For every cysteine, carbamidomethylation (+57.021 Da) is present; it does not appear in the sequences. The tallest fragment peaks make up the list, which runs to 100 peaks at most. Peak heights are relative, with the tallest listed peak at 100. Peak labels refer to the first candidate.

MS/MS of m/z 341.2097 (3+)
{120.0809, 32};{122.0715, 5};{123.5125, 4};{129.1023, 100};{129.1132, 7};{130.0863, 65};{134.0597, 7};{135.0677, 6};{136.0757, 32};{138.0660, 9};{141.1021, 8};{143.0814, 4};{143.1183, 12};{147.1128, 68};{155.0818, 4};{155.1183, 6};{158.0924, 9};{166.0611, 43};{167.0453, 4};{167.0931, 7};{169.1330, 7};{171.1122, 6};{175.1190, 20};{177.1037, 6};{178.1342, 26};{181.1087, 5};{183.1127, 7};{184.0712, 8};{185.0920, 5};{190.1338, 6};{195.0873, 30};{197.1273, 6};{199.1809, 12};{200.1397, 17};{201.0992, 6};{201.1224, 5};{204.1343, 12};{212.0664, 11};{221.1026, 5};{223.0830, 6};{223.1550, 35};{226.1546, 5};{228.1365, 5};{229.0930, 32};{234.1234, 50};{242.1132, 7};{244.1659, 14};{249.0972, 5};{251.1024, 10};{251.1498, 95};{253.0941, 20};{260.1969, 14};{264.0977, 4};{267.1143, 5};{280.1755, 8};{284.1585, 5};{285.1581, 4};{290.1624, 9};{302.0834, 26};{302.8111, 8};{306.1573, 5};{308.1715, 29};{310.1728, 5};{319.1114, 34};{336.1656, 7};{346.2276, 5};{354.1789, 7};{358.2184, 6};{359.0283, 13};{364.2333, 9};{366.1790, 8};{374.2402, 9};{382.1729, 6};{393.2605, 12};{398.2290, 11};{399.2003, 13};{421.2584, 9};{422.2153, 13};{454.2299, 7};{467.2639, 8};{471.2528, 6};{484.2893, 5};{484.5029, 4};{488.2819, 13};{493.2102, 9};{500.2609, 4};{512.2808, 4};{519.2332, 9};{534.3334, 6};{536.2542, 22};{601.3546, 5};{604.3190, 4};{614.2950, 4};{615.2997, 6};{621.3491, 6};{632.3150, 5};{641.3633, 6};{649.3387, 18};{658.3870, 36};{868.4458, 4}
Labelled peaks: y1-H2O = 129.1023, y1 = 147.1128, y1-NH3 = 130.0863, y6 = 658.3870, y2 = 260.1969, y4 = 488.2819, a4 = 393.2605, a2 = 199.1809, y7++ = 398.2290, b3 = 364.2333, y3 = 374.2402, b4 = 421.2584, b5 = 534.3334, y4-NH3 = 471.2528, y6-NH3 = 641.3633, b3-H2O = 346.2276
Hits:
1) ILHGINNIK: near certain, 99%
PTMs: none
Chemical formula: C46H80N14O12
Calculated monoisotopic mass: 1020.6080 Da
Precursor error: -0.7 ppm
Backbone bonds with an ion: 7 of 8
Protein match: UDP-N-acetylglucosamine 2-epimerase (rffE, B4F1V9)
Residues: 258-266
Order not fixed by the main ion series: none

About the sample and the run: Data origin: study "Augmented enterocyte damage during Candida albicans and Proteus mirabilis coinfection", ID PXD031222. Organisms in this study: Candida albicans and Proteus mirabilis HI4320. Recorded for this sample: strain: HI4320; medium: KBM cell culture medium; treatment: none (unconditioned medium); time: 5 h. The proteins underwent trypsin digestion. Analysis was carried out on Q Exactive HF.